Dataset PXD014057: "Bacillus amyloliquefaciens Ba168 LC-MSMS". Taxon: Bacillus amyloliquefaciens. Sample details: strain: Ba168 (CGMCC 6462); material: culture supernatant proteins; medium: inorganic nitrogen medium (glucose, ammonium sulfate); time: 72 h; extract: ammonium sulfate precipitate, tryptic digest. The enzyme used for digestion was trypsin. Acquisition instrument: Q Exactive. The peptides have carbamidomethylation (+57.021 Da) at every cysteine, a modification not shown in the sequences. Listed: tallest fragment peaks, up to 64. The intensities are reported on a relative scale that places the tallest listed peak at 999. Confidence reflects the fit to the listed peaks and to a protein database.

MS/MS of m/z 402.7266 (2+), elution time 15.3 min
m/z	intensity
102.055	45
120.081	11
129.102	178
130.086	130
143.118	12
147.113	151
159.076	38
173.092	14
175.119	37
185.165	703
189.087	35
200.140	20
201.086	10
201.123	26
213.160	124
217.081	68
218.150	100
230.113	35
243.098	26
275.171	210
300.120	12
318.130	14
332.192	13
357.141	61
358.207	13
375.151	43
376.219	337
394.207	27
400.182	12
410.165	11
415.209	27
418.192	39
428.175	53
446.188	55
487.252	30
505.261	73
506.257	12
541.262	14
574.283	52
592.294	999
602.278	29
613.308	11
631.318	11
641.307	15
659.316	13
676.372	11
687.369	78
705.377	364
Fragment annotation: 147.113 is y1 +K, 218.150 is y2 +A, 275.171 is y3 +G, 376.219 is y4 +T, 505.261 is y5 +E, 592.294 is y6 +S, 705.377 is y7 +L, 213.160 is b2 +VL, 129.102 is y1-H2O, 130.086 is y1-NH3, 200.140 is y2-H2O, 201.123 is y2-NH3, 358.207 is y4-H2O, 487.252 is y5-H2O, 574.283 is y6-H2O, 687.369 is y7-H2O, 185.165 is a2, 159.076 is int. TG, 189.087 is int. SE-CO, 217.081 is int. SE, 230.113 is int. TGA, 300.120 is int. SET-H2O, 318.130 is int. SET, 375.151 is int. SETG, 102.055 is imm(E)
Match: VLSETGAK
Confidence in the match: very strong, 99%
Mods: none
Formula: C34H61N9O13
Theoretical neutral mass: 803.4389 Da
Mass error: -0.3 ppm
Share of listed intensity explained: 88%
Precursor neutral mass: 803.439 Da
Order not fixed by the main ion series: none